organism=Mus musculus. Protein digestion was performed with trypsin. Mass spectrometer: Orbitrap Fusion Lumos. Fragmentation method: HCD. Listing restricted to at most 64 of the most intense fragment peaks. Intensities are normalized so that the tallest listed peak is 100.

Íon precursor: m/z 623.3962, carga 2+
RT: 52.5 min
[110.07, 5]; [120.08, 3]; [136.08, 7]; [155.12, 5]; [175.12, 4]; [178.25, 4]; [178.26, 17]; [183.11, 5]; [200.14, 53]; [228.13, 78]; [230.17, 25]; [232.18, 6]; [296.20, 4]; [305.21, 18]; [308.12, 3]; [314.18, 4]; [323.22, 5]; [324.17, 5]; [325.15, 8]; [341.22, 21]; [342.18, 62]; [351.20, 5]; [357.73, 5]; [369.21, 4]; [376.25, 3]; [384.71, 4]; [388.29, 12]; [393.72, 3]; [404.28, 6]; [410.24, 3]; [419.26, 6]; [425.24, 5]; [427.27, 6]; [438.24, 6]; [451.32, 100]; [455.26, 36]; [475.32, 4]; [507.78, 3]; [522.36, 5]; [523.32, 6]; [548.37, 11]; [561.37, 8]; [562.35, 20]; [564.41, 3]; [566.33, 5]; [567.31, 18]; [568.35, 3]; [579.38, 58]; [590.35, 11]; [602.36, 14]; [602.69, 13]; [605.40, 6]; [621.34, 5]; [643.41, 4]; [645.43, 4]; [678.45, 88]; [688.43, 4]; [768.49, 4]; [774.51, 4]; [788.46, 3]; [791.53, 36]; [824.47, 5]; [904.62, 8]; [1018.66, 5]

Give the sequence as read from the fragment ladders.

Precursor: m/z 623.3962; charge: 2+; neutral mass: 1244.778 Da.

y ions: C-terminus first, starting mass water plus a proton (19.018):
y1 451.32: +432.30 = K(+304.21)
y2 579.38: +128.06 = Q
y3 678.45: +99.07 = V
y4 791.53: +113.08 = L/I
y5 904.62: +113.09 = L/I
y6 1018.66: +114.04 = N
Step from the final y ion to the whole peptide (MH+): 227.13 = maybe A + R, or L/I + N, or Q + V; order not shown

Start at 1.007 (a proton) and follow the b series from the N-terminus:
b2 228.13: +227.12 = maybe A + R, or L/I + N, or Q + V; order not shown
b3 342.18: +114.05 = N
b4 455.26: +113.08 = L/I
b5 568.35: +113.09 = L/I
Delta mass, final b ion to full peptide (MH+ minus water): 659.42 = a gap (residues unknown)

Partial sequence: <227.12>NLLVQK(tmtpro). L = Leu or Ile.

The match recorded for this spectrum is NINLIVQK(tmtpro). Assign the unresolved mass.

NI weighs 227.127, for the gap of 227.12.
The peptide's calculated mass is 1244.778 Da.

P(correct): 0.99
Peaks accounted for:
| m/z | ion |
|---|---|
| 200.14 | a2 |
| 228.13 | b2 |
| 305.21 | tag ion |
| 314.18 | a3 |
| 324.17 | b3-H2O |
| 325.15 | b3-NH3 |
| 341.22 | internal INL |
| 342.18 | b3 |
| 427.27 | a4 |
| 438.24 | b4-NH3 |
| 451.32 | y1 |
| 455.26 | b4 |
| 561.37 | y2-H2O |
| 562.35 | y2-NH3 |
| 568.35 | b5 |
| 579.38 | y2 |
| 678.45 | y3 |
| 774.51 | y4-NH3 |
| 791.53 | y4 |
| 904.62 | y5 |
| 1018.66 | y6 |